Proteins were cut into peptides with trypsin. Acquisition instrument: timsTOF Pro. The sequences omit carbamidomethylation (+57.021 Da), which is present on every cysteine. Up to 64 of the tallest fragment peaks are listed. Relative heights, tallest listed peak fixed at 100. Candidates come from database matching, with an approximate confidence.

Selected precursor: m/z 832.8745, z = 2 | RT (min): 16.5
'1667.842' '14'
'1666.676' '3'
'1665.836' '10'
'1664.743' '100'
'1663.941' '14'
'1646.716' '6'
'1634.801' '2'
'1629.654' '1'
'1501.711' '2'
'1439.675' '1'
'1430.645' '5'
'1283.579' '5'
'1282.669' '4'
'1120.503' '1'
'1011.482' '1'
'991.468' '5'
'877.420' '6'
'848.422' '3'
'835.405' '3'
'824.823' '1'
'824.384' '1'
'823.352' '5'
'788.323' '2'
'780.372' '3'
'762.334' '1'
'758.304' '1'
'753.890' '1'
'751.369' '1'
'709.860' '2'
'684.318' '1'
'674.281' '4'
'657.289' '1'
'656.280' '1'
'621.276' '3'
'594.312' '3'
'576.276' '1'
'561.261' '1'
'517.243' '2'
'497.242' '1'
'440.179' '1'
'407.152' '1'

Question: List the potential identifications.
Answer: YAFYENPGEHNAPR
Match confidence: very strong

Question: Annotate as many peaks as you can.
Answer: 594.312 -> y5 | 656.280 -> b5-H2O | 674.281 -> b5 | 780.372 -> y7 | 788.323 -> b6 | 877.420 -> y8 | 991.468 -> y9 | 1120.503 -> y10 | 1283.579 -> y11 | 1430.645 -> y12 | 1664.743 -> p

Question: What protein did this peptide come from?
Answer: Sulfatase (Amuc_1033, B2UQX4), residues 483 to 496.

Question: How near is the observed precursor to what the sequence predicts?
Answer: The deviation from the calculated m/z of 832.8762 is -2.1 ppm.